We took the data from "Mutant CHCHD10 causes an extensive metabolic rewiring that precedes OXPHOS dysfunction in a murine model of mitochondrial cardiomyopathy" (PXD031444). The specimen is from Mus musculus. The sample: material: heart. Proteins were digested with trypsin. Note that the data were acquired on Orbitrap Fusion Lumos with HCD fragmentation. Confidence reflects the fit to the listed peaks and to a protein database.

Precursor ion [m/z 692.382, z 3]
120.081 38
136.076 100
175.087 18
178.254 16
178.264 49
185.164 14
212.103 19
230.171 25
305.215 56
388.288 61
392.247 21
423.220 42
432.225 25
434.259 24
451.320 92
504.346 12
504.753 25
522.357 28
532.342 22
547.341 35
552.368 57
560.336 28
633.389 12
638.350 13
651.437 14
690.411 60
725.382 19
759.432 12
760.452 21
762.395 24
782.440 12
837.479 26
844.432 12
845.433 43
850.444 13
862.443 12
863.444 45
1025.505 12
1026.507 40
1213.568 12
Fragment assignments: {"y1+ +K[+304.2071]": 451.320, "y2+ +A": 522.357, "y3+ +E[-18.0106]": 633.389, "y4+ +G": 690.411, "y5+ +F": 837.479, "b1+ +[+304.2071]-S": 392.247, "b3+ +PA": 560.336, "b5+ +SD": 762.395, "b6+ +T": 863.444, "b7+ +Y": 1026.507, "y2-H2O+": 504.346, "b6-H2O+": 845.433, "a3+": 532.342, "imm F": 120.081, "imm Y": 136.076, "whole tag": 305.215}
Peptide: [+304.2071]-SPASDTYIVFGE[-18.0106]AK[+304.2071] (0.90)
Modified residues: a TMTpro tag on the N-terminus, dehydration on E12 and a TMTpro tag on K14
Molecular formula: C83[13C]14H149N17[15N]4O28
Monoisotopic mass: 2074.1232 Da
From protein: Nascent polypeptide-associated complex subunit alpha (Naca, Q60817)
Residues: 114-127
Measured neutral mass: 2074.124 Da